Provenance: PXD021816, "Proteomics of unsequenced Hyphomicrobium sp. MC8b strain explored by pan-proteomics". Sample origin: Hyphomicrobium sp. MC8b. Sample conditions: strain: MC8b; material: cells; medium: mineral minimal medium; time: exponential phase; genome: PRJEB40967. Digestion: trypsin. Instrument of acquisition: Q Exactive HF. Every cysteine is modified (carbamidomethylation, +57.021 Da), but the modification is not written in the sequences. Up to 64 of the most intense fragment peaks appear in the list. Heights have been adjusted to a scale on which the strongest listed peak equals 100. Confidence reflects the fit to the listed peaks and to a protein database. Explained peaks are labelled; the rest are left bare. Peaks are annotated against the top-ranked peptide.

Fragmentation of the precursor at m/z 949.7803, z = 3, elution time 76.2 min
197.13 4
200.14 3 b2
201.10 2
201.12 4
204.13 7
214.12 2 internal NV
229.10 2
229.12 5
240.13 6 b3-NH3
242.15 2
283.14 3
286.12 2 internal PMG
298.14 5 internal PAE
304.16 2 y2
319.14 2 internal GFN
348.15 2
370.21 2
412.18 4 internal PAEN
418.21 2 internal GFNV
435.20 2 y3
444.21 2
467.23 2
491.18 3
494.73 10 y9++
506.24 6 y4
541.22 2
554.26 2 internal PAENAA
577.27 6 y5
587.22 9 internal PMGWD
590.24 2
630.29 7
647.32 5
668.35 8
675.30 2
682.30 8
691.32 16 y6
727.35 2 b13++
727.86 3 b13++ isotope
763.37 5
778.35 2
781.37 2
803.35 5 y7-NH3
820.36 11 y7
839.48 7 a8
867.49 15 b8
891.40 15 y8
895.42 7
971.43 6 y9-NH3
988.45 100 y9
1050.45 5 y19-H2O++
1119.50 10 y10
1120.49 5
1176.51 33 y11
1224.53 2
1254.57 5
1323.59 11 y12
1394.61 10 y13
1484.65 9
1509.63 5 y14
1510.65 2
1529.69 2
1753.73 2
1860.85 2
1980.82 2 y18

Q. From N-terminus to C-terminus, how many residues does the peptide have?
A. Peptide length = 26 residues.

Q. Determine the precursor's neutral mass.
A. The expression (m/z − 1.00728) × 3 evaluates to 2846.319 Da.

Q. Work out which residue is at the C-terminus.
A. It is arginine (R).

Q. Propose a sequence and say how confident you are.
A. AKGFNVLHPMGWDAFGMPAENAAMER - 99%

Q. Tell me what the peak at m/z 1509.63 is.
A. The signal at m/z 1509.63 corresponds to y14, namely the last 14 residues (DAFGMPAENAAMER), charge 1+.

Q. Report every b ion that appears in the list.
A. b2, b8 and b13.

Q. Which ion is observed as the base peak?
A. At m/z 988.45: y9, corresponding to the last 9 residues (PAENAAMER), charge 1+.